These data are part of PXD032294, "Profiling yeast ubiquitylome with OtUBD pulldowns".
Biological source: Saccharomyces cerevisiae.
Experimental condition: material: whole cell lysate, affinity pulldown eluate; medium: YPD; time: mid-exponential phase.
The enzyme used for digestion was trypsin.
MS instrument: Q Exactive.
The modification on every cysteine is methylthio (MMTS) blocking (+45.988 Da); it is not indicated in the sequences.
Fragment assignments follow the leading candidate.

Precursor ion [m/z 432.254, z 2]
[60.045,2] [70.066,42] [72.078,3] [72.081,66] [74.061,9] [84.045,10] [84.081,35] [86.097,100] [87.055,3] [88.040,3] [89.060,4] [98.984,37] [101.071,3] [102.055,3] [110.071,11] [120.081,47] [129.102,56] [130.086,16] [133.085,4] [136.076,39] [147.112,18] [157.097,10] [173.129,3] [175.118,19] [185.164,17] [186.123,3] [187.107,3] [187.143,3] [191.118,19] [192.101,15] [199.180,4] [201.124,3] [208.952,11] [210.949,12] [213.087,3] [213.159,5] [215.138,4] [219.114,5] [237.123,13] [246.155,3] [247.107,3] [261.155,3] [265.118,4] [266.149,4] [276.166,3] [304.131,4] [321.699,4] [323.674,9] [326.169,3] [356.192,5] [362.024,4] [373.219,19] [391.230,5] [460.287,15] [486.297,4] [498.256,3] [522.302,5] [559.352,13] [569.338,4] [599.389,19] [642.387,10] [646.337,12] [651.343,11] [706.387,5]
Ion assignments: 70.066: Imm-P; 74.061: Imm-T; 86.097: Imm-L/I; 136.076: Imm-Y; 175.118: y1; 237.123: a2; 247.107: b2-H2O; 265.118: b2; 276.166: y2; 356.192: y3-NH3; 373.219: y3; 486.297: y4; 599.389: y5
Best hit: YTIIPTR, 0.98
Modified residues: none; Elemental formula: C40H66N10O11; Calculated mass: 862.4913 Da; Species: Saccharomyces cerevisiae; Observed mass: 862.493 Da; Residues whose order the peaks leave open: Y1-T2